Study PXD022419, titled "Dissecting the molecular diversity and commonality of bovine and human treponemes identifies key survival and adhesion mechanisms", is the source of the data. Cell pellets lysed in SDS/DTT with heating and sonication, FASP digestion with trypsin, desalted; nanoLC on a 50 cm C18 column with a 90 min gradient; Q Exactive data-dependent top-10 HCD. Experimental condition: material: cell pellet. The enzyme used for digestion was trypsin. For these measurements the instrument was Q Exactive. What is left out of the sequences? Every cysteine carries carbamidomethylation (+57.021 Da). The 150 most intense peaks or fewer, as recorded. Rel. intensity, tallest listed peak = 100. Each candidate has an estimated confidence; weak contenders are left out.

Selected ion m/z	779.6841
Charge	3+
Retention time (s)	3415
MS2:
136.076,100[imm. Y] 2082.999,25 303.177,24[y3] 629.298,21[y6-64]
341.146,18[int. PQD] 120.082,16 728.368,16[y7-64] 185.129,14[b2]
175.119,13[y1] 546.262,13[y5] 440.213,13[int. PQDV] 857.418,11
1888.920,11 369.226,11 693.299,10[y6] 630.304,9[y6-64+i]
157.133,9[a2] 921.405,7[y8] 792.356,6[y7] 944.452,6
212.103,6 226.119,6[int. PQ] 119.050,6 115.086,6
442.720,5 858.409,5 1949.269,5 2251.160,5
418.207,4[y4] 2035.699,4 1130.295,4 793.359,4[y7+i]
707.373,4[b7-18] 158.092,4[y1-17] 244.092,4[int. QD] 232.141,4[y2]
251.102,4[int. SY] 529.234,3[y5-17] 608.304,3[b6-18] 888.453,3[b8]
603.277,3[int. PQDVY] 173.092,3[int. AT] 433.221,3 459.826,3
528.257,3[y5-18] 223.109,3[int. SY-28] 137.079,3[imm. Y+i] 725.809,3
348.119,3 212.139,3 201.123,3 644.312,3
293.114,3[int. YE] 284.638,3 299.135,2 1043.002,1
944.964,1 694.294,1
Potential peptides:
1. LATPQDVYYDSYEVM(ox)QDAGR (prob. 99%)
Chemical formula: C101H149N25O37S
Calculated monoisotopic mass: 2336.0267 Da
Share of listed intensity explained: 69%
Backbone bonds with an ion: 10 of 19
Protein: 2',3'-cyclic-nucleotide 2'-phosphodiesterase/3'-nucleotidase (HMPREF9195_00555, A0AA87TFS9)
Order not fixed by the main ion series: L1-A2, T3-Y8, Y9-Y12